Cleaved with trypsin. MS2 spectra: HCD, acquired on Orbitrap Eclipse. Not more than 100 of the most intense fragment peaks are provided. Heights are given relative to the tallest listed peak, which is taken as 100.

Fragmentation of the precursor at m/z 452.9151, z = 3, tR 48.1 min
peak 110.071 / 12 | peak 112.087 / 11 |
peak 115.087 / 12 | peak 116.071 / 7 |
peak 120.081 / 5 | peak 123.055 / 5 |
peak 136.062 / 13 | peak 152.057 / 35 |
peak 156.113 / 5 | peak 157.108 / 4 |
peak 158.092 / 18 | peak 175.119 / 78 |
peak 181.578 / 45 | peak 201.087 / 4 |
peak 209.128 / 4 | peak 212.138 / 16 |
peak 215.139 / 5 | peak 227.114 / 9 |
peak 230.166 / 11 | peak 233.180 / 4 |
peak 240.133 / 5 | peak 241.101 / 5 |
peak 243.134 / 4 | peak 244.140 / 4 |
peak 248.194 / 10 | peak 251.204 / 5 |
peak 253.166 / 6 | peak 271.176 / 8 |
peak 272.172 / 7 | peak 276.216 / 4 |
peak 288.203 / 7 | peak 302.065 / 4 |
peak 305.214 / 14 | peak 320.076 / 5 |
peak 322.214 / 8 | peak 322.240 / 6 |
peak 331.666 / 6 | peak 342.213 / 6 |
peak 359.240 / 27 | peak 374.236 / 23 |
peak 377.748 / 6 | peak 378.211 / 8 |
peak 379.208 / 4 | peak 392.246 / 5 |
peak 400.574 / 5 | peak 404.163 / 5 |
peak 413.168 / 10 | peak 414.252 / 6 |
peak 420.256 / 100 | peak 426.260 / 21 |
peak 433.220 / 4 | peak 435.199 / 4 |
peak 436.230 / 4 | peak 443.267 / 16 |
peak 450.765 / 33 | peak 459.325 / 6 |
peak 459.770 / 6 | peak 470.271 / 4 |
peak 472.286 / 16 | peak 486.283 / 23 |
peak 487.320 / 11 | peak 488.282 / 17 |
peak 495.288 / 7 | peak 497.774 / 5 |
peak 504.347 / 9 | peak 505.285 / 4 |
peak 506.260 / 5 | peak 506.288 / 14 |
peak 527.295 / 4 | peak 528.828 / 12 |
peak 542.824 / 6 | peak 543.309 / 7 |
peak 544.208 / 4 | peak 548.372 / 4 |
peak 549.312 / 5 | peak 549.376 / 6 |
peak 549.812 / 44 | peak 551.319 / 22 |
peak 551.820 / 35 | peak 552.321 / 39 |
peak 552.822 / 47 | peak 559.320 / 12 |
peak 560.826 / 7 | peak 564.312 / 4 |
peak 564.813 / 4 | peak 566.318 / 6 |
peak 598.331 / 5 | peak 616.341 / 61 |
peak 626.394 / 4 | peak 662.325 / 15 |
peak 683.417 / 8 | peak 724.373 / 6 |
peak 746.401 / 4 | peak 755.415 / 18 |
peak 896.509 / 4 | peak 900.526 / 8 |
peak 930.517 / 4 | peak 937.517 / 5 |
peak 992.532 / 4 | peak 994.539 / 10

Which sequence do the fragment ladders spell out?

The precursor appears at m/z 452.9151 with charge 3+; its neutral mass is 1355.723 Da.

y ions in order from the C-terminus, measured from water plus a proton (19.018):
y1 175.119: +156.101 = R
y2 288.203: +113.084 = L/I
y3 359.240: +71.037 = A
y4 488.282: +129.042 = E
y5 559.320: +71.038 = A
y6 616.341: +57.021 = G
From the last y ion to the intact peptide (MH+): 740.39 = a gap that this step does not resolve

Partial sequence: (740.39 Da)GAEALR. L stands for leucine or isoleucine, which have the same mass.

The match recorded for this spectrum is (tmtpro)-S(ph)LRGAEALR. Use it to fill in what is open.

740.39 Da is (tmtpro)-S(ph)LR, whose residues add up to 740.391.
Its calculated mass is 1355.725 Da, and the precursor gives 1355.723.

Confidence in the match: confident
Peaks accounted for:
* 175.12 = y1
* 288.20 = y2
* 359.24 = y3
* 488.28 = y4
* 559.32 = y5
* 616.34 = y6
* 443.27 = y8 2+
* 157.11 = y1-H2O
* 158.09 = y1-NH3
* 271.18 = y2-NH3
* 342.21 = y3-NH3
* 470.27 = y4-H2O
* 598.33 = y6-H2O
* 755.42 = y7-NH3
* 378.21 = y7-NH3 2+
* 487.32 = b2-H3PO4
* 724.37 = b3-NH3
* 322.21 = b3-H3PO4 2+
* 900.53 = b6-H3PO4
* 450.77 = b6-H3PO4 2+
* 486.28 = b7-H3PO4 2+
* 542.82 = b8-H3PO4 2+
* 420.26 = precursor-H3PO4 3+
* 112.09 = Imm-R-NH3
* 305.21 = intact tag